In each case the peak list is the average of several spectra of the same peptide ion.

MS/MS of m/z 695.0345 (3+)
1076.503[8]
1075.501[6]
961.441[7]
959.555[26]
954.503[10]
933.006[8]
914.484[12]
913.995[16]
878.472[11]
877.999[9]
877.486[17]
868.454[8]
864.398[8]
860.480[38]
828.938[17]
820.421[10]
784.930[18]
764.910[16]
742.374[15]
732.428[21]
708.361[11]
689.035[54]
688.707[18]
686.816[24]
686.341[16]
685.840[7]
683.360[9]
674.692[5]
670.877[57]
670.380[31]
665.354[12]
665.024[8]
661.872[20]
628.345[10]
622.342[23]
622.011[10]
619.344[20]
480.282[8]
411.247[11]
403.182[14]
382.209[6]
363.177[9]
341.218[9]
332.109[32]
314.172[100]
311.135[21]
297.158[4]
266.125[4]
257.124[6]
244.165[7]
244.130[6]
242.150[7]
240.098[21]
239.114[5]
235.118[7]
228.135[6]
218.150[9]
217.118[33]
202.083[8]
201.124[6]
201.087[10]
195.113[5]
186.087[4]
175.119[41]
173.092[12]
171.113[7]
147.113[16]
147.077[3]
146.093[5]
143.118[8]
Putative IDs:
1. QQAVQLEQANRQQETLAK	fairly confident, 90%
Modifications: none
Elemental formula: C86H147N29O31
Theoretical neutral mass: 2082.0818 Da
Explained intensity: 23%
Residues whose order the peaks leave open: E7-L16
Fragment ions: y1 (147.113); y2-NH3 (201.124); y2 (218.150); b2-H2O (239.114); b2-NH3 (240.098); b2 (257.124); b3-NH3 (311.135); internal-VQL (341.218); p-H2O 3+ (689.035); y12 2+ (708.361); y13 2+ (764.910); y14-NH3 2+ (820.421); y14 2+ (828.938); y15 2+ (878.472); y16 2+ (913.995); y16 2+ M+1 (914.484)

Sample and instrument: organism=Escherichia coli. Fragmentation mode: HCD.